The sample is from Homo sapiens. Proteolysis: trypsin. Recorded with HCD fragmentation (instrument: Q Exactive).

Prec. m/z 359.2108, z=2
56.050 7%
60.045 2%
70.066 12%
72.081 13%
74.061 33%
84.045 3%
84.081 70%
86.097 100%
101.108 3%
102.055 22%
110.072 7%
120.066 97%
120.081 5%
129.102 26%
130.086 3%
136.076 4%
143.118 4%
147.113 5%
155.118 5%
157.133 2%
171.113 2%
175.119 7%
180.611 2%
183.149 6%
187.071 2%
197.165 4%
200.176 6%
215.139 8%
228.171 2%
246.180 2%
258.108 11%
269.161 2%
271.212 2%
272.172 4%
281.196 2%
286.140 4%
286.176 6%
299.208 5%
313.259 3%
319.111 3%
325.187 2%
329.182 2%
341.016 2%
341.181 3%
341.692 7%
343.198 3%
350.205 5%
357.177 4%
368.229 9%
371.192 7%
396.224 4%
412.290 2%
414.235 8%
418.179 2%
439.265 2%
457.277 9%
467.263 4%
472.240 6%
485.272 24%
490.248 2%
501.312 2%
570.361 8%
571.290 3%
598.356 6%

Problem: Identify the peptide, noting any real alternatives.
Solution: KVADALT
Probability correct: 95%

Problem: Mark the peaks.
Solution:
* 72.081 = immonium V
* 74.061 = immonium T
* 84.081 = immonium K-NH3
* 86.097 = immonium L/I
* 101.108 = a1
* 102.055 = y1-H2O
* 120.066 = y1
* 143.118 = int VA-CO
* 171.113 = int VA
* 187.071 = int AD
* 200.176 = a2
* 215.139 = y2-H2O
* 228.171 = b2
* 258.108 = int ADA
* 271.212 = a3
* 281.196 = b3-H2O
* 286.140 = int VAD
* 286.176 = y3-H2O
* 299.208 = b3
* 350.205 = p-H2O++
* 357.177 = int VADA
* 371.192 = int ADAL
* 396.224 = b4-H2O
* 414.235 = b4
* 457.277 = a5
* 467.263 = b5-H2O
* 472.240 = y5-H2O
* 485.272 = b5
* 490.248 = y5
* 570.361 = a6
* 598.356 = b6

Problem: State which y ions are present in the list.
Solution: y1 and y5.

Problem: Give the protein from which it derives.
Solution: Hemoglobin subunit alpha (HBA1, P69905), residues 62 to 68.

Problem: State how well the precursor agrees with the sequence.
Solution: Theoretical m/z = 359.2107, thus error = +0.3 ppm.